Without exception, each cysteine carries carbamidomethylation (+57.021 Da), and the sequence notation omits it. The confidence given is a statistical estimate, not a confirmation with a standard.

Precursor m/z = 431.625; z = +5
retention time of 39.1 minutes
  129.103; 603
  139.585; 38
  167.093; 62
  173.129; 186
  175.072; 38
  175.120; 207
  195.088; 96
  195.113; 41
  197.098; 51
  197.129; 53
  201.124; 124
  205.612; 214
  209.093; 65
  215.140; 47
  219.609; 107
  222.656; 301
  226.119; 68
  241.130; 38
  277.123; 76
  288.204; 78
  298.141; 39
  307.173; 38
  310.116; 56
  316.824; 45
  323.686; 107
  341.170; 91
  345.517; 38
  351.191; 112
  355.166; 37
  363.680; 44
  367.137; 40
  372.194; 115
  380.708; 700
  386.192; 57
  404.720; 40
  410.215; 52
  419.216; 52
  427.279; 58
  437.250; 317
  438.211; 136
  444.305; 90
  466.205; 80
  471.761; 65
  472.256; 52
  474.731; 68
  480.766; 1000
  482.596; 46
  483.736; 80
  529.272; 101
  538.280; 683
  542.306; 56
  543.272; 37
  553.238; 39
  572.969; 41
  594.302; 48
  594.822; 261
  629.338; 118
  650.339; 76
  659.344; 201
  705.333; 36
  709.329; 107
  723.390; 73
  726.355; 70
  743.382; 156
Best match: DKGHDGVKELDSLNSDRLR (near certain, 99%)
Modifications: none; Molecular formula: C88H148N30O33; Monoisotopic mass: 2153.0825 Da; Explained intensity: 76%; Backbone bonds with an ion: 13 of 18; Source protein: D-beta-hydroxybutyrate dehydrogenase, mitochondrial (BDH1, Q02338); Protein positions: 90-108; Organism: Homo sapiens; Measured neutral mass: 2153.089 Da; Residues the ladder does not order: D1-H4, G6-V7, S15-D16
Annotation:
internal-GH-CO 167.093
internal-SL-CO 173.129
y(1) 175.120
internal-GH 195.088
internal-SL 201.124
b(4)(2+) 219.609
y(3)(2+) 222.656
b(2)-H2O 226.119
b(5)(2+) 277.123
y(2) 288.204
internal-GHD 310.116
y(5)(2+) 323.686
b(7)(2+) 355.166
internal-GHDG 367.137
y(6)-NH3(2+) 372.194
y(6)(2+) 380.708
b(8)-H2O(2+) 410.215
b(8)(2+) 419.216
y(3)-NH3 427.279
y(7)(2+) 437.250
b(4) 438.211
y(3) 444.305
y(8)-H2O(2+) 471.761
y(8)-NH3(2+) 472.256
b(9)-H2O(2+) 474.731
y(8)(2+) 480.766
y(12)(3+) 482.596
b(9)(2+) 483.736
y(9)-H2O(2+) 529.272
y(9)(2+) 538.280
y(4)-NH3 542.306
b(5) 553.238
y(15)(3+) 572.969
y(10)(2+) 594.822
y(5)-NH3 629.338
y(11)-H2O(2+) 650.339
y(11)(2+) 659.344
b(7) 709.329
y(12)(2+) 723.390
y(6)-NH3 743.382

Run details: Sample from Homo sapiens. Conditions of this sample: clinical group: histologically normal; time: fetal; material: liver; extract: basic reversed-phase peptide fractionation; method: basic reversed-phase fractionation, LTQ Orbitrap Elite; fraction: 35. Digest: trypsin. The experiment used HCD for fragmentation.